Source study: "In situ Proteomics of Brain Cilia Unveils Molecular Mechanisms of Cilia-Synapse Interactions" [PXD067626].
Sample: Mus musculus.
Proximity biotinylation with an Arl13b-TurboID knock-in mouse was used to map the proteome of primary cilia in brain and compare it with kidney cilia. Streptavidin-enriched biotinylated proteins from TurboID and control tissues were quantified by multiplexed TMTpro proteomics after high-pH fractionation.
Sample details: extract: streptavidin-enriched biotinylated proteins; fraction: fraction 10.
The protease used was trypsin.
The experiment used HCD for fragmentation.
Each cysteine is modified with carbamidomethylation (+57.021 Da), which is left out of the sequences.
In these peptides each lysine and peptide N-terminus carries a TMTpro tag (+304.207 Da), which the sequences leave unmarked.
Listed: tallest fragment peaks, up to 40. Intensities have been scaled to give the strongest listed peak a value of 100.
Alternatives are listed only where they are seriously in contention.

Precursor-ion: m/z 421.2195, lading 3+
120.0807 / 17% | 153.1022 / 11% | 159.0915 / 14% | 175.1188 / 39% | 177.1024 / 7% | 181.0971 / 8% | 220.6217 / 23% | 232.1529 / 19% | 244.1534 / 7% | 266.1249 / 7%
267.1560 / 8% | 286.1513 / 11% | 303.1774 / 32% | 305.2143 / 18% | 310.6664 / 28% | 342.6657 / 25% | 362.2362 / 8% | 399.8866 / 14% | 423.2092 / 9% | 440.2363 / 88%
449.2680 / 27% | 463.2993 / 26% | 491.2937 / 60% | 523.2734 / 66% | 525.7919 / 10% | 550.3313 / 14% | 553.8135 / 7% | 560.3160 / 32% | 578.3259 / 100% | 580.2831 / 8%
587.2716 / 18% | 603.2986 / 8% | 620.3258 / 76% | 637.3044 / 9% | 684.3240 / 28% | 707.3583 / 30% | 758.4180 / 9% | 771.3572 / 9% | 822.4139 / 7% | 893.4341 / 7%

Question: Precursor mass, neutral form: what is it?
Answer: First m/z − 1.00728, then × 3: 1260.637 Da.

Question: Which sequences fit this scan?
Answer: WSPM[Oxidation]HQR
Reliability: 0.99
Not ruled out: -

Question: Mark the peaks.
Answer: 578.3259 (b2), 440.2363 (y3), 620.3258 (y5-CH4SO), 523.2734 (y4-CH4SO), 491.2937 (b1), 175.1188 (y1), 303.1774 (y2), 560.3160 (b2-H2O), 707.3583 (y6-CH4SO), 310.6664 (y5-CH4SO 2+), 684.3240 (y5), 463.2993 (a1), 342.6657 (y5 2+), 220.6217 (y3 2+), 305.2143 (tag ion), 587.2716 (y4), 159.0915 (imm W), 550.3313 (a2), 399.8866 (p-CH4SO 3+), 286.1513 (y2-NH3), 758.4180 (b4-CH4SO), 771.3572 (y6), 423.2092 (y3-NH3), 266.1249 (internal-HQ), 822.4139 (b4)

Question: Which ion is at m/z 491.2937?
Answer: At m/z 491.2937 the ion is b1, which denotes the first residue (W), charge 1+.

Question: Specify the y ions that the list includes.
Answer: y1, y2, y3, y4, y5 and y6.

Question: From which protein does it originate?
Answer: Neurobeachin (Nbea, Q9EPN1), residues 1326 to 1332.

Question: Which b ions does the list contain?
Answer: b1, b2 and b4.